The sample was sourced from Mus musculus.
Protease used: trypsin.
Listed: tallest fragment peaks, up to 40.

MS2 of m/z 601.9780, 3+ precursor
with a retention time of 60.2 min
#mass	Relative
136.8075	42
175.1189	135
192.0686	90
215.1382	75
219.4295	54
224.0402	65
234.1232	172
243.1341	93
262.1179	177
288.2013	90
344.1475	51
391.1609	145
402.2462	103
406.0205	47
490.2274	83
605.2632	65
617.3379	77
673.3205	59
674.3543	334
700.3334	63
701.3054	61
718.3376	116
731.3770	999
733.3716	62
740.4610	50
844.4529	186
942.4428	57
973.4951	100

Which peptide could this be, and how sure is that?
NFEVDLLEIGGSQNLR
Confidence in the match: 0.99

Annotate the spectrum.
175.1189 = y1, 215.1382 = internal LE-CO, 234.1232 = a2, 243.1341 = internal LE, 262.1179 = b2, 288.2013 = y2, 391.1609 = b3, 402.2462 = y3, 490.2274 = b4, 605.2632 = b5, 617.3379 = y5, 674.3543 = y6, 700.3334 = b6-H2O, 701.3054 = b6-NH3, 718.3376 = b6, 731.3770 = y7, 844.4529 = y8, 942.4428 = b8-H2O, 973.4951 = y9

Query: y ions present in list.
y1, y2, y3, y5, y6, y7, y8 and y9.